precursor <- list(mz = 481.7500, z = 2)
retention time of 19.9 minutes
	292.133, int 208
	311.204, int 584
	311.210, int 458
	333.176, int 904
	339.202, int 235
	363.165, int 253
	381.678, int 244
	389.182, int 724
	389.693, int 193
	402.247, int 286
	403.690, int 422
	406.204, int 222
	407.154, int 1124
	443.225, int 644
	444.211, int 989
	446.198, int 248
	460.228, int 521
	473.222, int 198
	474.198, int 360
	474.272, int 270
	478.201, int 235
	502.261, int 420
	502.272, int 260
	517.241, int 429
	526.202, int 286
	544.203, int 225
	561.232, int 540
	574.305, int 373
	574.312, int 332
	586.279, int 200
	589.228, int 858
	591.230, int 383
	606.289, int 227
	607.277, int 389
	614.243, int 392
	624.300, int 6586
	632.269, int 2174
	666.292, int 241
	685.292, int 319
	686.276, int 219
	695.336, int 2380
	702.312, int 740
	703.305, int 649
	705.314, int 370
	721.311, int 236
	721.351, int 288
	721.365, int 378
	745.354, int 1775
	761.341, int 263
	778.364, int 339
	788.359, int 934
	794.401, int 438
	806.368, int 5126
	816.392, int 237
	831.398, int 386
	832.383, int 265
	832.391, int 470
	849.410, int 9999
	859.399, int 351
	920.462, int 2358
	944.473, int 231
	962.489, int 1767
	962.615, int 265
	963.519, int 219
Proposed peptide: LAT[Dehydrated]AYQDAK, 0.90
Mods: dehydration on T3
Chemical formula: C43H67N11O14
Calculated monoisotopic mass: 961.4869 Da
Precursor error: -1.5 ppm
Intensity explained: 56%
Labelled peaks: {"y3 +DAK": 333.176, "y5 +YQ": 624.300, "y6 +A": 695.336, "y7 +T[Dehydrated]": 778.364, "y7 2+": 389.693, "y8 +A": 849.410, "b4": 339.202, "b5 +Y": 502.261, "b7 +QD": 745.354, "b8 +A": 816.392, "y4-H2O": 443.225, "y4-NH3": 444.211, "y5-H2O": 606.289, "y5-NH3": 607.277, "y7-NH3": 761.341, "y8-H2O": 831.398, "y8-NH3": 832.383, "a4": 311.210, "a5": 474.272, "prec": 962.489, "int(AYQ)": 363.165, "int(AT[Dehydrated]AY)": 389.182, "int(YQD)": 407.154}

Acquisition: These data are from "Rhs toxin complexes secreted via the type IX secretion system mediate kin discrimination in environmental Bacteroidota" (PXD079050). Origin (species): Chryseobacterium nematophagum. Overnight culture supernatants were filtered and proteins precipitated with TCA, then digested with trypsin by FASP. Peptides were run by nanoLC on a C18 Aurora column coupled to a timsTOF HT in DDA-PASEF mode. Conditions of this sample: material: culture supernatant (secreted proteins); time: overnight culture; extract: TCA precipitation. The digestion used trypsin. MS/MS acquired on timsTOF HT.